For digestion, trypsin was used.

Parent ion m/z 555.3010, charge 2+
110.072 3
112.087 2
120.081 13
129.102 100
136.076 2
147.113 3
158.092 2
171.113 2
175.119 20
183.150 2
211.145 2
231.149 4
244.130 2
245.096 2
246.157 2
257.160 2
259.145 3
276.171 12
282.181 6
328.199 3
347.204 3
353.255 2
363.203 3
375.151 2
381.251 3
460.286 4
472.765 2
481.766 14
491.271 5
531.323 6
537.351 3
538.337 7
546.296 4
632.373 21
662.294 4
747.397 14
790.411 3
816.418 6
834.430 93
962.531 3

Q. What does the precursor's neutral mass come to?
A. Taking the proton mass 1.00728 off the m/z and then multiplying by 2 gives 1108.587 Da.

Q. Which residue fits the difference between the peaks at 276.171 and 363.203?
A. The two peaks differ by 87.032; this matches serine (S), residue mass 87.032.

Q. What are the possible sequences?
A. FKSDTALTAR [secure, 99%]

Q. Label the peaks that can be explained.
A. 175.119 y1 | 246.157 y2 | 347.204 y3 | 460.286 y4 | 531.323 y5 | 632.373 y6 | 747.397 y7 | 834.430 y8 | 962.531 y9 | 481.766 y9++ | 276.171 b2 | 363.203 b3 | 158.092 y1-NH3 | 257.160 y5-H2O++ | 816.418 y8-H2O | 472.765 y9-H2O++ | 259.145 b2-NH3 | 546.296 p-H2O++ | 375.151 SDTA internal | 112.087 imm(R-NH3) | 120.081 imm(F)

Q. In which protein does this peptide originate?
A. Cubilin (Cubn, Q9JLB4), residues 1143 to 1152.

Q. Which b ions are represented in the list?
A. b2 and b3.

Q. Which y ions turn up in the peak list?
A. y1, y2, y3, y4, y5, y6, y7, y8 and y9.

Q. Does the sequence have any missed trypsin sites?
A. 1; cleavage was missed after K2.